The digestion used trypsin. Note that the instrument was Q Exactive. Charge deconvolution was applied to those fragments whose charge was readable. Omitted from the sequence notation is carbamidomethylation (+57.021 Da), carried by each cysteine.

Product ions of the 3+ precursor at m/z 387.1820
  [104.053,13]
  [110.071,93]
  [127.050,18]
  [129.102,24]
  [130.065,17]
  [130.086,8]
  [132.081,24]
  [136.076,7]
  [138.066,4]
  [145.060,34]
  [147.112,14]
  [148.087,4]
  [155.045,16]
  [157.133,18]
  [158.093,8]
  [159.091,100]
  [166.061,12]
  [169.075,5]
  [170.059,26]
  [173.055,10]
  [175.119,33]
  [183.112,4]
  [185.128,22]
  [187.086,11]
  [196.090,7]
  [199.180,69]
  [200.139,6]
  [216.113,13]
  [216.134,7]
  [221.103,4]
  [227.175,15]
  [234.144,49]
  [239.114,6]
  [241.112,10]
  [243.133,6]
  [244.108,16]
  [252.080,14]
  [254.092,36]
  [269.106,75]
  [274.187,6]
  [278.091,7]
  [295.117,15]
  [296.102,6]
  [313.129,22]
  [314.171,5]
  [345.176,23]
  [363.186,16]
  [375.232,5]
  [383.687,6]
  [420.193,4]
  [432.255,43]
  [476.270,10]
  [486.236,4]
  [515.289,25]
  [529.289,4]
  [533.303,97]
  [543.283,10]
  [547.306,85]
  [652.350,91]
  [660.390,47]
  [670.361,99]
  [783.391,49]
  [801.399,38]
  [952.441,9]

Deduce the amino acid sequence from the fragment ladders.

The precursor has m/z 387.1820 and charge 3+, which gives a neutral mass of 1158.524 Da.

y ladder from the C-terminus, baseline water + proton = 19.018:
y1 175.119: +156.101 = R
y2 274.187: +99.068 = V
y3 375.232: +101.045 = T
y4 432.255: +57.023 = G
y5 533.303: +101.048 = T
y6 670.361: +137.058 = H
y7 801.399: +131.038 = M
Final y -> MH+: 358.13 = residues left unassigned

Reading, N- to C-terminus: (358.13 Da)MHTGTVR (unresolved stretches are given as masses).

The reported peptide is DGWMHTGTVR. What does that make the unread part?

358.13: DGW, 358.128 by calculation
Calculated mass 1158.524 Da; observed 1158.524 Da.

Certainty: 99%
What each peak is: 104.053 [imm(M)]; 110.071 [imm(H)]; 145.060 [a2]; 155.045 [b2-H2O]; 158.093 [y1-NH3]; 159.091 [imm(W)]; 173.055 [b2]; 175.119 [y1]; 216.113 [int. GW-CO]; 221.103 [int. HT-H2O]; 239.114 [int. HT]; 241.112 [int. MH-CO]; 244.108 [int. GW]; 269.106 [int. MH]; 274.187 [y2]; 375.232 [y3]; 432.255 [y4]; 515.289 [y5-H2O]; 533.303 [y5]; 652.350 [y6-H2O]; 670.361 [y6]; 783.391 [y7-H2O]; 801.399 [y7]